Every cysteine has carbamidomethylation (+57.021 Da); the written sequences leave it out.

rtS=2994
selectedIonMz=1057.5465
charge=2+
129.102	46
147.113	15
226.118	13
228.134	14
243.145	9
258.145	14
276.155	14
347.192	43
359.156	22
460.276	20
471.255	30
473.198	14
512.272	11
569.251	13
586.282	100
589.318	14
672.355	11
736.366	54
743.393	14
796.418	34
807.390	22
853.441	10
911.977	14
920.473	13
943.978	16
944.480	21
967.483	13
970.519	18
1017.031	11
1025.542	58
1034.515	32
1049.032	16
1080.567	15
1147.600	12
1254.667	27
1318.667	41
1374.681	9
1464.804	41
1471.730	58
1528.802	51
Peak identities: 129.102: y1-H2O, 147.113: y1, 228.134: b2, 243.145: int NK, 258.145: y2-H2O, 276.155: y2, 347.192: y3, 359.156: int KDD, 460.276: y4, 471.255: b4, 473.198: int NKDD, 569.251: b5-NH3, 586.282: b5, 589.318: y5, 672.355: y6-CH4SO, 743.393: y7-CH4SO, 796.418: b7, 807.390: y7, 853.441: b8, 911.977: y17-CH4SO 2+, 920.473: y8, 943.978: y17 2+, 944.480: y17 2+ M+1, 967.483: b9, 970.519: y9-CH4SO, 1025.542: parent-CH4SO 2+, 1034.515: y9, 1049.032: parent-NH3 2+, 1080.567: b10, 1147.600: y10, 1254.667: y12-CH4SO, 1318.667: y12, 1464.804: y14-CH4SO, 1528.802: y14
Proposed sequence: LNKDDPIGNINLAM[+15.9949]EIAEK
Confidence: near certain, 99%
Modifications: oxidation on M14
Formula: C90H152N24O32S
Precursor error: +2.8 ppm
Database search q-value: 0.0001
Taxon: Homo sapiens

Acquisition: Sample species: Homo sapiens. Protease for the digest: trypsin. Spectra were recorded on Q Exactive using HCD fragmentation.